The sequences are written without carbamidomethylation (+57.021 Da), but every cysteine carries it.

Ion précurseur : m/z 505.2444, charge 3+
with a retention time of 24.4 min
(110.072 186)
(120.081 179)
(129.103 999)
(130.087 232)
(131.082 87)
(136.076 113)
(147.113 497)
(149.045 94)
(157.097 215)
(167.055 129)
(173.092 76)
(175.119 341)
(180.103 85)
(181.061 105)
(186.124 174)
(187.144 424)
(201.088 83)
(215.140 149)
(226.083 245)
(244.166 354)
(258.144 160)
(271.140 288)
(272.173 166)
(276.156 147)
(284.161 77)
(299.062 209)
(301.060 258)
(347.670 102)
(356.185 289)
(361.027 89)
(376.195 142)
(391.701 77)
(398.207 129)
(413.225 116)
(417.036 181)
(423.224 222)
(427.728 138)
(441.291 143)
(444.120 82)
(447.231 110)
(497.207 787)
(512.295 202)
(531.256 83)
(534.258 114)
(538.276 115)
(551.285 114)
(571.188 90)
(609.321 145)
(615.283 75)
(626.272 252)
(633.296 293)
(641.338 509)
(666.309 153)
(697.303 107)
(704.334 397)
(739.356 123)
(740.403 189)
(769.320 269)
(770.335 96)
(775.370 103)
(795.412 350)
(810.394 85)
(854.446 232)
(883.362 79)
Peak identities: 175.12 -> y1 +R; 376.20 -> y3 +SN; 447.23 -> y4 +A; 633.30 -> y6 +EG; 704.33 -> y7 +A; 775.37 -> y8 +A; 215.14 -> b2 +LT; 626.27 -> b5 +HCN; 739.36 -> b6 +I; 810.39 -> b7 +A; 615.28 -> y6-H2O; 187.14 -> a2; 110.07 -> immonium H
Candidate sequences:
  LTHCNIAAEGASNR, high
Monoisotopic mass: 1512.7103 Da
Bond coverage: 8 of 13
Protein match: RRM domain-containing protein (Uncharacterized, D7FN41)
Protein positions: 350-363
Taxon: Ectocarpus siliculosus
Measured neutral mass: 1512.711 Da
Order taken from the database: L1-T2, H3-N5, E9-G10, S12-N13
Likely co-fragmented peptide: GVNVEVTHR/2 at m/z 505.77, with 157.10 -> b2; 271.14 -> b3; 413.23 -> y3; 512.30 -> y4; 641.34 -> y5; 740.40 -> y6; 854.45 -> y7

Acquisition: The sample was prepared from Ectocarpus siliculosus. Conditions of this sample: strain: Ec32; material: histones from isolated nuclei; extract: acid-extracted histones, SDS-PAGE gel band, protease digest. For digestion, trypsin was used. Fragmentation by HCD; spectra measured on Q Exactive HF-X.